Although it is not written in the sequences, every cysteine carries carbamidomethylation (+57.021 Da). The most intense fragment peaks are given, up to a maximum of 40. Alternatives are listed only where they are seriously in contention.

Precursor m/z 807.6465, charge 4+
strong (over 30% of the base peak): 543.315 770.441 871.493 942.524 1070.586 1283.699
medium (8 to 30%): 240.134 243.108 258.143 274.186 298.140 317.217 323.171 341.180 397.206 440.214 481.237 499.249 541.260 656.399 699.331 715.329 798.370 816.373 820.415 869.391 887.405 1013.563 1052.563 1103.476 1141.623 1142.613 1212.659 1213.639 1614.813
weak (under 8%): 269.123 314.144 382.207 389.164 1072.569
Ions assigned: y3 +AVK at 317.22; y5 +PE at 543.32; y6 +L at 656.40; y7 +N at 770.44; y8 +T at 871.49; y9 +A at 942.52; y10 +A at 1013.56; y11 +G at 1070.59; y12 +A at 1141.62; y13 +A at 1212.66; y14 +A at 1283.70; b3 +AEP at 298.14; b5 +AA at 440.21; b6 +T at 541.26; b8 +SA at 699.33; PAA internal at 240.13; NQ internal at 243.11; ASV internal at 258.14; ANQ internal at 314.14; PAAT internal at 341.18; PEAV internal at 397.21; PAATSA internal at 499.25
Candidate: AEPAATSASETATDAANQASVAAAGAATNLPEAVK
Estimated probability: 0.90
Mods: none; Elemental formula: C133H219N39O54; Theoretical neutral mass: 3226.5590 Da; Precursor mass error: -0.6 ppm; Intensity explained: 75%; Precursor neutral mass: 3226.557 Da

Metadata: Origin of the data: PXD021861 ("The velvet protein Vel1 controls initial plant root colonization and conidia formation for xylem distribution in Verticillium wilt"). Taxonomy: Verticillium dahliae JR2. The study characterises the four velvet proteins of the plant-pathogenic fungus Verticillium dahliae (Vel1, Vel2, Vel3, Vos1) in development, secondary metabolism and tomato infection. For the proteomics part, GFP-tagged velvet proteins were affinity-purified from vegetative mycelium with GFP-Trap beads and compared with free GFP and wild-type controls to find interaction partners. Recorded for this sample: strain: JR2; material: mycelium; medium: potato dextrose medium; time: 72 h growth; extract: GFP-Trap affinity pull-down. The sample was digested using trypsin. Analysis was carried out on Q Exactive HF. Fragment peaks have been charge-reduced to 1+ wherever their charge could be determined.